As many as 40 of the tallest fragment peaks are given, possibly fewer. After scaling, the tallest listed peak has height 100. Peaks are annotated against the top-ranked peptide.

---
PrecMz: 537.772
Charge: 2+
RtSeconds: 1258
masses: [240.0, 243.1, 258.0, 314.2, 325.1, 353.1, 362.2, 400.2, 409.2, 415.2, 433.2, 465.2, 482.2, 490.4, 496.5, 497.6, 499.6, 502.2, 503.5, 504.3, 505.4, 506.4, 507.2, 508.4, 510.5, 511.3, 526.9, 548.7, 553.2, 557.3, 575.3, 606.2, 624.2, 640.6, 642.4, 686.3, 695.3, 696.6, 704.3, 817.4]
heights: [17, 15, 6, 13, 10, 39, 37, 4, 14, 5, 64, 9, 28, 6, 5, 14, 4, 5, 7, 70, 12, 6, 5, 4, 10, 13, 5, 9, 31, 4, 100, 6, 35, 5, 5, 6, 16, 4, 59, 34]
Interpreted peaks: 575.3 y6+, 504.3 y5+, 433.2 y4+, 704.3 y7+, 353.1 b3-H2O+ or y7++, 362.2 y3+, 624.2 b6-H2O+, 817.4 y8+, 553.2 b5-H2O+, 482.2 b4-H2O+, 240.0 b2-H2O+, 695.3 b7-H2O+, 409.2 y8++, 505.4 y5+ iso1, 686.3 y7-H2O+, 258.0 b2+, 415.2 y4-H2O+, 642.4 b6+, 400.2 y8-H2O++, 557.3 y6-H2O+
Best match: EQLEAAASQK (0.99)
Modifications: none
Calculated monoisotopic mass: 1073.5353 Da
Explained intensity: 79%
Bond coverage: 6 of 9
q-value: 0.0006
Stretches of unproven order: E1-Q2, S8-K10

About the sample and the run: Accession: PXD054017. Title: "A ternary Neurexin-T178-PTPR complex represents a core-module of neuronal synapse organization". Organisms in this study: Mus musculus and Rattus norvegicus. Sample conditions: material: brain membrane fraction; treatment: affinity purification with anti-NRX1A; method: Orbitrap Elite, CID top10. The proteins underwent trypsin digestion. The method of fragmentation was CID. Expect fragment mass errors of up to 0.5 m/z.